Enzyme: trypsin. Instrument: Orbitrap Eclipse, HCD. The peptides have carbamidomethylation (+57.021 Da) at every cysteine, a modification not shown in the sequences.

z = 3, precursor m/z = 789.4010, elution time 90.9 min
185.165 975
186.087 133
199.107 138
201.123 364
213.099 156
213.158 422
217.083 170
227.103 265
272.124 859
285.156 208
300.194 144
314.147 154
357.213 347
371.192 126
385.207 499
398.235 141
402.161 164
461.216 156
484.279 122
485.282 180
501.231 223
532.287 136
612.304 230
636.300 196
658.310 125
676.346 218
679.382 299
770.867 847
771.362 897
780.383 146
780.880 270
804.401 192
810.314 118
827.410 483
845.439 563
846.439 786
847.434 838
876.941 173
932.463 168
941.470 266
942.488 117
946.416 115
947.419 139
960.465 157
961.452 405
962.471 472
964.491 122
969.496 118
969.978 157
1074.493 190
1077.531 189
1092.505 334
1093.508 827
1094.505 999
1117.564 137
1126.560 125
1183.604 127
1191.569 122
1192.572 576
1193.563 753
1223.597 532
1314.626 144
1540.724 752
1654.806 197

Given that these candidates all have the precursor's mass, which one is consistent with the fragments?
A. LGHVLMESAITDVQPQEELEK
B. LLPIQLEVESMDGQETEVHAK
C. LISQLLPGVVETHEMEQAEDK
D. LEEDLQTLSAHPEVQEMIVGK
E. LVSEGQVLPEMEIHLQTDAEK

The answer is LVSEGQVLPEMEIHLQTDAEK, option E. b and y ion matches: 1 for A, 1 for B, 0 for C, 1 for D and 12 for E.

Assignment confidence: near certain
Peak assignments: 185.165 a2, 213.158 b2, 285.156 internal GQV, 300.194 b3, 398.235 internal GQVL, 402.161 internal SEGQ, 770.867 y13 2+, 771.362 y13 2+ isotope, 804.401 y7, 827.410 y14 2+, 876.941 y15 2+, 932.463 y16-NH3 2+, 941.470 y8, 960.465 y17-H2O 2+, 969.496 y17 2+, 1077.531 y19 2+, 1183.604 b11, 1314.626 y11, 1540.724 y13
Apparently also in the isolation window: GVDIVMDPLGGSDTAK [z=2] - 272.124 b3, 385.207 b4, 484.279 b5, 845.439 y9